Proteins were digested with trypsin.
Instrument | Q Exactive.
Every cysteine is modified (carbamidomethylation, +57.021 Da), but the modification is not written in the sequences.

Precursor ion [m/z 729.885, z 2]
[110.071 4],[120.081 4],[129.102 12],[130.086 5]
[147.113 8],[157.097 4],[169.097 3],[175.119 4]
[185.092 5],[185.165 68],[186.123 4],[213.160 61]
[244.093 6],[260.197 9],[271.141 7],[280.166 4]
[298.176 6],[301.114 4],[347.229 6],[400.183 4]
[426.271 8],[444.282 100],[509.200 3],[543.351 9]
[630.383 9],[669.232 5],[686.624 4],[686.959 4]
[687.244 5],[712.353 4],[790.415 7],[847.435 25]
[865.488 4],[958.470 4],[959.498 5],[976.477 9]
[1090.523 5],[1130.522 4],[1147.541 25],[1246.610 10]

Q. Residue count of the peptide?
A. It contains 14 residues.

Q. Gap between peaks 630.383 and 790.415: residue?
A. The spacing of 160.032 matches cysteine (C) with carbamidomethylation, whose residue mass is 160.031.

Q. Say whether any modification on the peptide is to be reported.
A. No, nothing to report.

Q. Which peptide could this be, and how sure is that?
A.
* VLVGNEGCSVPSLK [secure]

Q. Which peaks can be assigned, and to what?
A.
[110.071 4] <?>,[120.081 4] <?>,[129.102 12] <y1-18>,[130.086 5] <y1-17>
[147.113 8] <y1>,[157.097 4] <int VG>,[169.097 3] <?>,[175.119 4] <?>
[185.092 5] <int PS>,[185.165 68] <a2>,[186.123 4] <?>,[213.160 61] <b2>
[244.093 6] <int NE>,[260.197 9] <y2>,[271.141 7] <int VGN>,[280.166 4] <int PSL-18>
[298.176 6] <int PSL>,[301.114 4] <int GNE>,[347.229 6] <y3>,[400.183 4] <int VGNE>
[426.271 8] <y4-18>,[444.282 100] <y4>,[509.200 3] <?>,[543.351 9] <y5>
[630.383 9] <y6>,[669.232 5] <?>,[686.624 4] <?>,[686.959 4] <?>
[687.244 5] <?>,[712.353 4] <?>,[790.415 7] <y7>,[847.435 25] <y8>
[865.488 4] <?>,[958.470 4] <y9-18>,[959.498 5] <?>,[976.477 9] <y9>
[1090.523 5] <y10>,[1130.522 4] <y11-17>,[1147.541 25] <y11>,[1246.610 10] <y12>

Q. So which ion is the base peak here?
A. The m/z 444.282 peak is y4, meaning the last 4 residues (PSLK), charge 1+.

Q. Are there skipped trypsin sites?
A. Zero missed sites.